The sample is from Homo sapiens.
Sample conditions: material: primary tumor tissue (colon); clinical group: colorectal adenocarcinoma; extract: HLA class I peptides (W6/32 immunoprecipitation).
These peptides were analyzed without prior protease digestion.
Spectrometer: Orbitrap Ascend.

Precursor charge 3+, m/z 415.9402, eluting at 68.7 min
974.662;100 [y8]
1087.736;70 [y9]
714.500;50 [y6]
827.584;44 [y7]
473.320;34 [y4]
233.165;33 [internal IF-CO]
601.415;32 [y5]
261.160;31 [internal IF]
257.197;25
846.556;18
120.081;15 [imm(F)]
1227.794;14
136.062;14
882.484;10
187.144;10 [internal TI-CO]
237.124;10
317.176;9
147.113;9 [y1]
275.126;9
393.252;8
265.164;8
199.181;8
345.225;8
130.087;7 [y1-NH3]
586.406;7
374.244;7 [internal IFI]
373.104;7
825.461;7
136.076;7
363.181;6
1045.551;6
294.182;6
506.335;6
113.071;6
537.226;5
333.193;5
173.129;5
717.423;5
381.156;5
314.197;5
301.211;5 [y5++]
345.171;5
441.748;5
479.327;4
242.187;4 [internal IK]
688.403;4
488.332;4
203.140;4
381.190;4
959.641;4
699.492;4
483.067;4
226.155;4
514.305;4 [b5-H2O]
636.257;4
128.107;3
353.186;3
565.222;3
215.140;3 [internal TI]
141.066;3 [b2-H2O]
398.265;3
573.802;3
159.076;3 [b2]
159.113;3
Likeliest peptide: GTIFIIKGLRK
Probability: 99%
Monoisotopic mass: 1244.7969 Da; Share of listed intensity explained: 61%; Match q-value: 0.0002; From protein: HLA class II histocompatibility antigen, DR alpha chain (HLA-DRA, P01903); Organism: Homo sapiens; Stretches of unproven order: G1-T2, G8-R10